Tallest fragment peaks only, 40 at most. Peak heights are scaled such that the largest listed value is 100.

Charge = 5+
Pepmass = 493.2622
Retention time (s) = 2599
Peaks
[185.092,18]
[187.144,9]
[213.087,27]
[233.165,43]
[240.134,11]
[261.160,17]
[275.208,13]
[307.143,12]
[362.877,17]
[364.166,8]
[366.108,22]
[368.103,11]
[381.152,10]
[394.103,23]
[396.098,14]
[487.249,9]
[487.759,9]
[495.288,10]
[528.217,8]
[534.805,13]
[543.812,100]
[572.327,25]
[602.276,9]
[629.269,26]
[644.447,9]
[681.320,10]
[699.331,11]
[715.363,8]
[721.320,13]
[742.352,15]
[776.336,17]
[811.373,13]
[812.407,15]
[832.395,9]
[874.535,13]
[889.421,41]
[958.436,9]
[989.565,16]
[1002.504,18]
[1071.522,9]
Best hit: LFTFH(cam)ADIC(cam)TLPDTEKQIKK
Assignment confidence: unlikely
Other possibilities: LFTFHAD(cam)IC(cam)TLPDTEKQIKK (unlikely)
The peaks do not settle the modification site.
Precursor neutral mass: 2461.275 Da
Matched peaks (top candidate): 275.208 -> y2, 644.447 -> y5, 874.535 -> y7, 989.565 -> y8, 495.288 -> y8^2, 543.812 -> y9^2, 362.877 -> y9^3, 261.160 -> b2, 889.421 -> b7, 1002.504 -> b8, 534.805 -> y9-H2O^2, 233.165 -> a2, 185.092 -> internal PD-CO, 213.087 -> internal PD, 381.152 -> internal H(cam)AD, 487.249 -> internal TEKQ, 528.217 -> internal FH(cam)AD, 699.331 -> internal PDTEKQ

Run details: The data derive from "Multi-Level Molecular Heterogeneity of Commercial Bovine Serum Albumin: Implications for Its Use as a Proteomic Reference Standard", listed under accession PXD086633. The specimen is from Bos taurus. Sample details: material: commercial serum albumin preparation; commercial source: Sigma-Aldrich; extract: reduced, carbamidomethylated, trypsin digest. Protein cleavage by trypsin. For these measurements the instrument was Q Exactive and fragmentation was done by HCD.